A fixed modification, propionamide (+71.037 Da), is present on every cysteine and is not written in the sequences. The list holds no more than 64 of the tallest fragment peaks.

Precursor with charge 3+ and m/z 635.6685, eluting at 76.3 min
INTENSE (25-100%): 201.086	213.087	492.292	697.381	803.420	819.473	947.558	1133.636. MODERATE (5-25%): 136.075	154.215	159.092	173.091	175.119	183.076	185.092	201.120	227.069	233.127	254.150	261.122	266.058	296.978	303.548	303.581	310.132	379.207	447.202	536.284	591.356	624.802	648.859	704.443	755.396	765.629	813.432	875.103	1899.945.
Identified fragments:
136.075 → imm Y
159.092 → imm W
173.091 → a(2)
175.119 → y(1)
183.076 → b(2)-H2O
185.092 → int. PD-CO
201.086 → b(2)
213.087 → int. PD
233.127 → int. PY-CO
261.122 → int. PY
379.207 → y(3)
447.202 → int. PYW
492.292 → y(4)
591.356 → y(5)
648.859 → y(10) 2+
697.381 → y(11) 2+
704.443 → y(6)
803.420 → y(13) 2+
819.473 → y(7)
947.558 → y(8)
1133.636 → y(9)
ID: EAVPDPYWKDIVLGFR
Confidence in the match: 99%
Mods: none
Formula: C91H133N21O24
Monoisotopic mass: 1903.9832 Da
Error: +0.2 ppm
Taxon: Bos taurus
Precursor neutral mass: 1903.984 Da
Order not fixed by the main ion series: E1-A2, P4-D5, G14-F15

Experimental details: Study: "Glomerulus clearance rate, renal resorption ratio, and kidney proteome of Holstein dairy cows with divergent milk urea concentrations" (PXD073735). Sample source (organism): Bos taurus. The proteins were cleaved with trypsin. The data come from Q Exactive HF.